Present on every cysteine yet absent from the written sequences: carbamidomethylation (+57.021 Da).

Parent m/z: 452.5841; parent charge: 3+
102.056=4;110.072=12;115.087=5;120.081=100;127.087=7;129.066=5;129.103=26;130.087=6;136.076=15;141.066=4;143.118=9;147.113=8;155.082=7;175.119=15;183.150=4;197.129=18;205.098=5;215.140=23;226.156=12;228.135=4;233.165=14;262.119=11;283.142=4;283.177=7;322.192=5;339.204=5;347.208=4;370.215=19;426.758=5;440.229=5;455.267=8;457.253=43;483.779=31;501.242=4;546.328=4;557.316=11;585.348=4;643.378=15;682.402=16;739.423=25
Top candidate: ELFGGIGPKPGQR - very high
Modified residues: none
Molecular formula: C61H98N18O17
Mass error: -3.9 ppm
Bonds covered: 9 of 12
Neutral mass: 1354.730 Da
Interpreted peaks:
102.056=4 <a1>;110.072=12 <?>;115.087=5 <?>;120.081=100 <immonium F>;127.087=7 <internal-GP-CO>;129.066=5 <?>;129.103=26 <?>;130.087=6 <?>;136.076=15 <?>;141.066=4 <?>;143.118=9 <?>;147.113=8 <?>;155.082=7 <internal-GP>;175.119=15 <y1>;183.150=4 <?>;197.129=18 <?>;205.098=5 <internal-FG>;215.140=23 <a2>;226.156=12 <internal-PK>;228.135=4 <internal-GGI>;233.165=14 <?>;262.119=11 <internal-FGG>;283.142=4 <internal-PGQ>;283.177=7 <internal-GPK>;322.192=5 <?>;339.204=5 <?>;347.208=4 <?>;370.215=19 <y7^2>;426.758=5 <y8^2>;440.229=5 <y4-NH3>;455.267=8 <y9^2>;457.253=43 <y4>;483.779=31 <y10^2>;501.242=4 <?>;546.328=4 <?>;557.316=11 <y11^2>;585.348=4 <y5>;643.378=15 <?>;682.402=16 <y6>;739.423=25 <y7>

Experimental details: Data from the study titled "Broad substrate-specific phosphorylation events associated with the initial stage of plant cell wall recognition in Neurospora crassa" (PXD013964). In terms of species, the sample is from Neurospora crassa. Sample conditions: strain: FGSC 2489; genotype: wild type; medium: Vogel's salts, pre-grown on 2% sucrose; treatment: cellobiose; dose: 0.5%; time: 2 minute. Protein cleavage by trypsin. Data acquired on Q Exactive.